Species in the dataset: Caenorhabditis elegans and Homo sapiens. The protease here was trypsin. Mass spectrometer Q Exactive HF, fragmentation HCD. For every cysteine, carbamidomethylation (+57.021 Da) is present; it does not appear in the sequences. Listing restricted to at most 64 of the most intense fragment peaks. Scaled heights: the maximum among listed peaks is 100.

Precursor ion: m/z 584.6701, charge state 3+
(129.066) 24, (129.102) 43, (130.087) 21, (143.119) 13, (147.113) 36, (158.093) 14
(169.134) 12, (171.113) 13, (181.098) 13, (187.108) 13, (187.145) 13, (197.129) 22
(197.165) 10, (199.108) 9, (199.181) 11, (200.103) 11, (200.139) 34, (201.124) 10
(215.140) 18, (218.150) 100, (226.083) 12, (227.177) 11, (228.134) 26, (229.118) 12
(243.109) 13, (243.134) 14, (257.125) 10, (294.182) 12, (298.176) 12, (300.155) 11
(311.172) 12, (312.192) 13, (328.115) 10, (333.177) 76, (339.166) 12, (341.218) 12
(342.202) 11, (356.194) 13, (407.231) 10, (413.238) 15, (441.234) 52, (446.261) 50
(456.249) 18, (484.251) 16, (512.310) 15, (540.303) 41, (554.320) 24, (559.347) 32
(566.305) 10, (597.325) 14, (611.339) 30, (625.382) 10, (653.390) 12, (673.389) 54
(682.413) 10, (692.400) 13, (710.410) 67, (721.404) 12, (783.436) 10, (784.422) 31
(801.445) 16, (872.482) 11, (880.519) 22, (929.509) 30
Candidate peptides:
1. VPTLEIGIGAQNLIDAK, probability 98%
Monoisotopic mass: 1750.9829 Da; Explained intensity: 89%; Cleavages seen: 14 of 16; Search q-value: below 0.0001; Protein: Eukaryotic translation initiation factor 2 subunit 2 (eif-2beta, Q21230); Residues: 65-81; Observed mass: 1750.988 Da; Order taken from the database: V1-P2, L4-E5
Peaks accounted for: 129.066 GA internal, 129.102 y1-H2O, 130.087 y1-NH3, 143.119 IG-CO internal, 147.113 y1, 169.134 a2, 171.113 IG internal, 181.098 PT-H2O internal, 187.145 TL-CO internal, 197.129 b2, 199.108 PT internal, 199.181 LI-CO internal, 200.103 AQ internal, 200.139 y2-H2O, 201.124 y2-NH3, 215.140 TL internal, 218.150 y2, 227.177 LI internal, 228.134 NL internal, 229.118 ID internal, 243.109 QN internal, 243.134 LE internal, 257.125 GAQ internal, 294.182 PTL-H2O internal, 298.176 b3, 300.155 EIG internal, 312.192 PTL internal, 333.177 y3, 341.218 NLI internal, 342.202 LID internal, 356.194 QNL internal, 413.238 LEIG internal, 441.234 PTLE internal, 446.261 y4, 456.249 y9-H2O^2, 512.310 a5, 540.303 b5, 554.320 PTLEI internal, 559.347 y5, 611.339 PTLEIG internal, 653.390 b6, 673.389 y6, 682.413 a7, 692.400 b7-H2O, 710.410 b7, 783.436 y7-H2O, 784.422 y7-NH3, 801.445 y7, 872.482 y8, 880.519 b9, 929.509 y9